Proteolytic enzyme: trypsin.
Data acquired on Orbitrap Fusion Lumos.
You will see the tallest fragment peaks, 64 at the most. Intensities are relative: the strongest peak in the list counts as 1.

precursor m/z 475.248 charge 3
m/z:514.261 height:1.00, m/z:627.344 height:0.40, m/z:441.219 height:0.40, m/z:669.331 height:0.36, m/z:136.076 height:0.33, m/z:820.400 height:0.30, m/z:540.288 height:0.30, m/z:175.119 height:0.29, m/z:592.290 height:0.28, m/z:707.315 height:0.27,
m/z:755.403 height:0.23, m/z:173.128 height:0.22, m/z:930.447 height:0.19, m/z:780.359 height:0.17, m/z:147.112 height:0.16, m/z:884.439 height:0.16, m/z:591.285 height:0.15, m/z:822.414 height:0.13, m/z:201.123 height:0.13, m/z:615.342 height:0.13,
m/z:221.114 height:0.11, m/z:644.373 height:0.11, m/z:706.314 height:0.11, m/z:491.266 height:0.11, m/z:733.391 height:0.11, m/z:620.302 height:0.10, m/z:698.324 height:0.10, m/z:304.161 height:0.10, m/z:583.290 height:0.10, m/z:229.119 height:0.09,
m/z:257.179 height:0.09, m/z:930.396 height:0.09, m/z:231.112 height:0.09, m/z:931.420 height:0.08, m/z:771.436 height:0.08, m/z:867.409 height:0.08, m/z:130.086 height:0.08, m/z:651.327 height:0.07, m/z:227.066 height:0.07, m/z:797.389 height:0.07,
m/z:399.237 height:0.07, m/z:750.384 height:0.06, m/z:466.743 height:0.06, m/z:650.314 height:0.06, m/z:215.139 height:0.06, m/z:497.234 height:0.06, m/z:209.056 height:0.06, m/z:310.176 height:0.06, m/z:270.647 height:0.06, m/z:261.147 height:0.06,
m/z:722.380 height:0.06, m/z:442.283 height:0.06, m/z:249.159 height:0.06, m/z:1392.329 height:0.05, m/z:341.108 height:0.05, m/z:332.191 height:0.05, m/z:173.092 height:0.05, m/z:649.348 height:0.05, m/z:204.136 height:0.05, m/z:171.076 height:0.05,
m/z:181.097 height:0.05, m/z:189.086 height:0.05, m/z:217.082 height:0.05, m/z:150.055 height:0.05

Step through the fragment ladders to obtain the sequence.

The precursor appears at m/z 475.248 with charge 3+; its neutral mass is 1422.722 Da.

Take water plus a proton (19.018) as the start and read the y series from the C-terminus:
y1 175.119: +156.101 = R
y2 304.161: +129.042 = E
y3 441.219: +137.058 = H
y4 540.288: +99.069 = V
y5 669.331: +129.043 = E
y6 797.389: +128.058 = Q
Going from the last y ion to the whole peptide (MH+): 626.34 = an unresolved gap

b series, reading in from the N-terminus, initial value a proton (1.007):
b ion 399.237: +398.230 = an unresolved gap
b ion 514.261: +115.024 = D
b ion 627.344: +113.083 = L/I
b ion 755.403: +128.059 = Q
b ion 884.439: +129.036 = E

Combined: <gap 398.230>DLQEVHER. These steps give only the mass of each gap. Read L as L or I.

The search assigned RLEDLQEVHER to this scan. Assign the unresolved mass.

The gap of 398.230 is RLE, calculated 398.228.
Its calculated mass is 1422.722 Da, and the precursor gives 1422.722.

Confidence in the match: very high, 99%
Labelled peaks: 514.261 = b4, 627.344 = b5, 441.219 = y3, 669.331 = y5, 540.288 = y4, 175.119 = y1, 755.403 = b6, 780.359 = y6-NH3, 884.439 = b7, 201.123 = internal DL-CO, 221.114 = y3²⁺, 304.161 = y2, 229.119 = internal DL, 797.389 = y6, 399.237 = b3, 497.234 = b4-NH3, 270.647 = y4²⁺